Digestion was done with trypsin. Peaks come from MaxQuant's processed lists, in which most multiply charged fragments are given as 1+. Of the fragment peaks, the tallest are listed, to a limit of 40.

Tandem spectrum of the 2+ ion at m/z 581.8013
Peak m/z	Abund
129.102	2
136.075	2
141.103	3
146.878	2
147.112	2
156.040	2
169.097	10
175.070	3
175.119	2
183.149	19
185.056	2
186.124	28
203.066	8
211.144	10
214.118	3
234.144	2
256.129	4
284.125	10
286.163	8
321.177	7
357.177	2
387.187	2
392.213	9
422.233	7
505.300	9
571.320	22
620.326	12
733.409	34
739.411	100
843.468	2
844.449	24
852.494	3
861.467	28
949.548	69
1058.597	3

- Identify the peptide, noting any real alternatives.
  {"DSVQLDIASSK": "firm, 99%"}

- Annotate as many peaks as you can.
  129.102	y1-H2O
147.112	y1
175.070	a2
185.056	b2-H2O
203.066	b2
234.144	y2
284.125	b3-H2O
321.177	y3
357.177	int. QLD
387.187	int. DIAS
392.213	y4
422.233	y8-H2O(2+)
505.300	y5
620.326	y6
733.409	y7
843.468	y8-H2O
844.449	y8-NH3
861.467	y8

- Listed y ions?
  y1, y2, y3, y4, y5, y6, y7 and y8.

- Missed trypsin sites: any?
  The peptide contains none.

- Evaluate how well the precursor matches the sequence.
  Referenced to the computed m/z of 581.8011, the error is +0.3 ppm.

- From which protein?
  40S ribosomal protein S4 (LOC113495374, A0A7E5VNH5, Trichoplusia ni), residues 158 to 168.